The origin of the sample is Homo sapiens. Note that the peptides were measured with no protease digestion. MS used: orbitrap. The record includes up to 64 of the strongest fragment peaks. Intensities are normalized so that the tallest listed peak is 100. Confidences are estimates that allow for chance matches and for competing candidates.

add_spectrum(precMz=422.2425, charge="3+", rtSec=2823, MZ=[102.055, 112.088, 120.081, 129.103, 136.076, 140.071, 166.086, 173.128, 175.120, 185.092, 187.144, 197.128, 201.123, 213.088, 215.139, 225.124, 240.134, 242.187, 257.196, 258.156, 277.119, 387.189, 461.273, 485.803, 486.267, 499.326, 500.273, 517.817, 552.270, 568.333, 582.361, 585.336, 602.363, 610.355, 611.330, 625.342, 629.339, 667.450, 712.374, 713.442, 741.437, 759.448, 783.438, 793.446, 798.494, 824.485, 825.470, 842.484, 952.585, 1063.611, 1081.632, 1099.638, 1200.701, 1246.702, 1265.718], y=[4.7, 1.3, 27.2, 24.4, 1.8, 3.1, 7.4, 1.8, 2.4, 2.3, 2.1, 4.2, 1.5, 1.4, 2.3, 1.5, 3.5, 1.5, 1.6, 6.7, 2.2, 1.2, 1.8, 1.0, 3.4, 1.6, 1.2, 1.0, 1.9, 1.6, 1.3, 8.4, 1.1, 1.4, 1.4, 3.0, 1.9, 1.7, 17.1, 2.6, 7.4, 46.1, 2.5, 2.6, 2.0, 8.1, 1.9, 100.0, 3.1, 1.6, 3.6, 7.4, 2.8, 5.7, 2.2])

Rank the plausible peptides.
{"ETIKKLEKEF": "99%"}

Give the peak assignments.
a1 102.055 | Imm-F 120.081 | y1 166.086 | TI-28 internal 187.144 | TI-18 internal 197.128 | b2-18 213.088 | TI internal 215.139 | IK internal 242.187 | KK internal 257.196 | y2-18 277.119 | EKE internal 387.189 | y7^2 461.273 | b8^2 485.803 | KKLE internal 499.326 | LEKE internal 500.273 | y8^2 517.817 | y4 552.270 | y9^2 568.333 | b5-18 582.361 | b6 713.442 | y6 793.446 | b7-18 824.485 | b7-17 825.470 | b7 842.484 | b8-18 952.585 | b9-18 1081.632 | b9 1099.638

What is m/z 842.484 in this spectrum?
That's b7 at m/z 842.484, in other words the first 7 residues (ETIKKLE), charge 1+.

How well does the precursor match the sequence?
Calculated m/z 422.2431 implies an error of -1.4 ppm.

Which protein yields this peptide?
TNF receptor-associated factor 5 (TRAF5, O00463), residues 283 to 292.

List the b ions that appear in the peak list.
b6, b7, b8 and b9.